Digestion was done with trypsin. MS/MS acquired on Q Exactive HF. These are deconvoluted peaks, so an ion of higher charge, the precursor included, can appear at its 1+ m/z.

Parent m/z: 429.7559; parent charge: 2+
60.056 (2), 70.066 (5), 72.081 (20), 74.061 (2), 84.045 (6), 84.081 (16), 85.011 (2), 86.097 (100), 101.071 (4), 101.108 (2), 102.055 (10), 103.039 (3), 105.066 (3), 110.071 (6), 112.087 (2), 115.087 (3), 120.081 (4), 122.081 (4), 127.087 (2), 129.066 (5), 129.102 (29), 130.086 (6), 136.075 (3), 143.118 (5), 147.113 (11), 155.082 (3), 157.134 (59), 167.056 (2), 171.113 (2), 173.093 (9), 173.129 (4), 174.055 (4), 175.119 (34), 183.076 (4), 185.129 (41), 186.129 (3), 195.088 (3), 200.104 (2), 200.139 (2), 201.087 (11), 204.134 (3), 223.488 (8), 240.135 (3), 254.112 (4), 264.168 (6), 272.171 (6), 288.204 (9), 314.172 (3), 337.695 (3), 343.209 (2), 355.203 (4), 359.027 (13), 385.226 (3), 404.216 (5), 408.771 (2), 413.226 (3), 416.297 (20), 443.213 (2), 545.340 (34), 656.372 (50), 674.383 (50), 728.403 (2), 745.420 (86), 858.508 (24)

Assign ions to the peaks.
Imm-E-H2O: 84.045
Imm-K-NH3: 84.081
Imm-L/I: 86.097
Imm-K: 101.108
Imm-E: 102.055
Imm-R-NH3: 112.087
a2: 157.134
internal AE-CO: 173.093
y1: 175.119
internal AE-H2O: 183.076
b2: 185.129
internal AE: 201.087
y4-H2O(2+): 264.168
y2: 288.204
b3: 314.172
y5(2+): 337.695
y3: 416.297
b4: 443.213
y4: 545.340
y5-H2O: 656.372
y5: 674.383
y6: 745.420
precursor: 858.508

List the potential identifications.
LAEEKIR
Confidence: good, 90%
Lower-ranked matches: LAELERK (speculative, 5%)

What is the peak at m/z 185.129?
That's b2 at m/z 185.129, in other words the first 2 residues (LA), charge 1+.

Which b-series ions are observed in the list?
b2, b3 and b4.

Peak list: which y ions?
y1, y2, y3, y4, y5 and y6.

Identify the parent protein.
Large ribosomal subunit protein uL15 (RPL28, P02406, Saccharomyces cerevisiae), residues 133 to 139.